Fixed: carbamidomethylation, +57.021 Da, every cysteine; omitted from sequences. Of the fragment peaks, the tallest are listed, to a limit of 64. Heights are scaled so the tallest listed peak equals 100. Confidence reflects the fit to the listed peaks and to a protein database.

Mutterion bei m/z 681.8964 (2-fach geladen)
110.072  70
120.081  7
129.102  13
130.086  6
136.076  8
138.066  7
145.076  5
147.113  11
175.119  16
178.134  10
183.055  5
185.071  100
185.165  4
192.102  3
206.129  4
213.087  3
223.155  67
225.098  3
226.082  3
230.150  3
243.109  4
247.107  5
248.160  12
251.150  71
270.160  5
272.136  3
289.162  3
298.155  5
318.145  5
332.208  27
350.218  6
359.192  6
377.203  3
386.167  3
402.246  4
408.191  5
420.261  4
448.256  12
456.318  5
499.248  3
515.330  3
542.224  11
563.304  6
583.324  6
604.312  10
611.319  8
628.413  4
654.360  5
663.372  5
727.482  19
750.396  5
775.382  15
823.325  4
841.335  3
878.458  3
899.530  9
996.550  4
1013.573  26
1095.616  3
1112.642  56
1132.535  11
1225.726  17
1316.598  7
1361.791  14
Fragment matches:
| m/z | ion |
|---|---|
| 175.12 | y1 |
| 289.16 | y2 |
| 402.25 | y3 |
| 515.33 | y4 |
| 628.41 | y5 |
| 727.48 | y6 |
| 899.53 | y8 |
| 1013.57 | y9 |
| 1112.64 | y10 |
| 1225.73 | y11 |
| 251.15 | b2 |
| 350.22 | b3 |
| 272.14 | y2-NH3 |
| 996.55 | y9-NH3 |
| 1095.62 | y10-NH3 |
| 332.21 | b3-H2O |
| 223.16 | a2 |
| 386.17 | int. VNGD |
| 110.07 | immonium H |
Plausible peptides:
1) HLVNGDVLILNR (0.99)
Modifications: none | Elemental formula: C60H103N19O17 | Calculated monoisotopic mass: 1361.7779 Da | Precursor error: +0.2 ppm | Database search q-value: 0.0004 | Observed mass: 1361.778 Da

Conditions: Species in the dataset: Spodoptera frugiperda and Trichoplusia ni. Recorded for this sample: strain: Sf21; material: cells; extract: tryptic peptides, high pH reversed-phase prefractionated; method: MaxQuant Andromeda peak list, HCD FTMS. Enzymatic digestion was performed using trypsin. Peaks come from MaxQuant's processed lists, in which most multiply charged fragments are given as 1+.